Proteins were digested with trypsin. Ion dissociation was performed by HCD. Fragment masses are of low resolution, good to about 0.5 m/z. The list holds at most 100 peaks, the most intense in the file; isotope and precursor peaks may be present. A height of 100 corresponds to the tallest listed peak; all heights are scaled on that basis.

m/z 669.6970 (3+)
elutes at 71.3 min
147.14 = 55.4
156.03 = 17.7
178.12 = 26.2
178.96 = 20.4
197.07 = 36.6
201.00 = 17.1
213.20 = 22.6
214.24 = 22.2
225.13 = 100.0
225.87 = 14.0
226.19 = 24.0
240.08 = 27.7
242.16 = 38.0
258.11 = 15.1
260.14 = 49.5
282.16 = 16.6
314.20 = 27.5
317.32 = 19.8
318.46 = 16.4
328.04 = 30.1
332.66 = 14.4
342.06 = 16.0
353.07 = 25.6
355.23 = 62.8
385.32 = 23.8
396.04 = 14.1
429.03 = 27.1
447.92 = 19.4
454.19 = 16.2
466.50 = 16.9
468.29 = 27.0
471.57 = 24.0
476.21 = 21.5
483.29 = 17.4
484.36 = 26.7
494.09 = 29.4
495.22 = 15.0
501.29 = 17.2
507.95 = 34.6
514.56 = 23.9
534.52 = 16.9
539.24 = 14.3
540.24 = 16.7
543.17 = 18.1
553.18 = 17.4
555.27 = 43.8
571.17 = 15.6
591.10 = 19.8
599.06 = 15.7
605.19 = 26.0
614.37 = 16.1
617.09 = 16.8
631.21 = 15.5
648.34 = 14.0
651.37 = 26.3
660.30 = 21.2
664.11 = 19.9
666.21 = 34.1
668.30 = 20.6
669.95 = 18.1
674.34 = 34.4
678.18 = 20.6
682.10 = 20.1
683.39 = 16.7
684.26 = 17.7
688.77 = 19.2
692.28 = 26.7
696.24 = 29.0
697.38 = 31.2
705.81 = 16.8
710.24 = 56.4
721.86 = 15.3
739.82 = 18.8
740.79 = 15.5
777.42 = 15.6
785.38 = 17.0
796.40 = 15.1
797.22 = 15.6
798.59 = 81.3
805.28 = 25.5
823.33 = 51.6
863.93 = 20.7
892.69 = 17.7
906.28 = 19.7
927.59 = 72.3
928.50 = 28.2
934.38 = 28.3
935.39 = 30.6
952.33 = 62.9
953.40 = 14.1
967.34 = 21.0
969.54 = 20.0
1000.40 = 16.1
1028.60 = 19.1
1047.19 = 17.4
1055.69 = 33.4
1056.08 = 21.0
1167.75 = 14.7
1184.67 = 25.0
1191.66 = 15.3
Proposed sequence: HSGPDDTIEKEALLQLLK
ID confidence: 0.99
Elemental formula: C88H147N23O30; Monoisotopic mass: 2006.0684 Da; Mass error: +0.4 ppm; Intensity explained: 40%; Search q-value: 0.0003; Measured neutral mass: 2006.069 Da
Ion assignments:
147.14,y1+
197.07,a2+
225.13,b2+
242.16,y2-H2O+
260.14,y2+
282.16,b3+
355.23,y3-H2O+
476.21,b5-H2O+
483.29,y4-H2O+
501.29,y4+
605.19,b11++
614.37,y5+
692.28,b7-H2O+
697.38,b13++
710.24,b7+
798.59,y7+
823.33,b8+
863.93,y15++
927.59,y8+
928.50,y8+ M+1
934.38,b9-H2O+
935.39,y17++
952.33,b9+
953.40,b9+ M+1
1055.69,y9+
1184.67,y10+